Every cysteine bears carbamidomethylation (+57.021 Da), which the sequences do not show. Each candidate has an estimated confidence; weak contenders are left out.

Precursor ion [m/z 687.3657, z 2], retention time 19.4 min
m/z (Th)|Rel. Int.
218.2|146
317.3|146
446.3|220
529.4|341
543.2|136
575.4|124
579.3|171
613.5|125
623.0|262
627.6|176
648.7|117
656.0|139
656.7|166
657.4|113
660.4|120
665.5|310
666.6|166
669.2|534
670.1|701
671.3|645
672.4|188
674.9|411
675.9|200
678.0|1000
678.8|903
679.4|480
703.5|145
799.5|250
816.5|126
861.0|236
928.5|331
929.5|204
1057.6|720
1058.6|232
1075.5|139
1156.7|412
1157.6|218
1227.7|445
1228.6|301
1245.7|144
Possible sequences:
1. NRTWLQEEVAK | 0.90
Modifications: none | Calculated monoisotopic mass: 1372.7099 Da | Intensity explained: 45% | Bond coverage: 7 of 10 | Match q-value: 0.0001 | Taxon: Trypanosoma brucei | Observed mass: 1372.717 Da
Identified fragments:
y2+ 218.2
y3+ 317.3
y4+ 446.3
b8++ 529.4
y5+ 575.4
precursor-H2O++ 678.0
y6+ 703.5
b6+ 799.5
y7+ 816.5
b7+ 928.5
b7+ isotope 929.5
b8+ 1057.6
b8+ isotope 1058.6
b9+ 1156.7
b9+ isotope 1157.6
b10+ 1227.7
b10+ isotope 1228.6

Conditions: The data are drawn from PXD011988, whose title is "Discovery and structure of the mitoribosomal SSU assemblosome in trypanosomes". Sample species: Trypanosoma brucei brucei TREU927. The digestion used trypsin. Mass spectrometer: LTQ Orbitrap Elite. Low-resolution MS/MS; allow 0.5 m/z on fragment masses.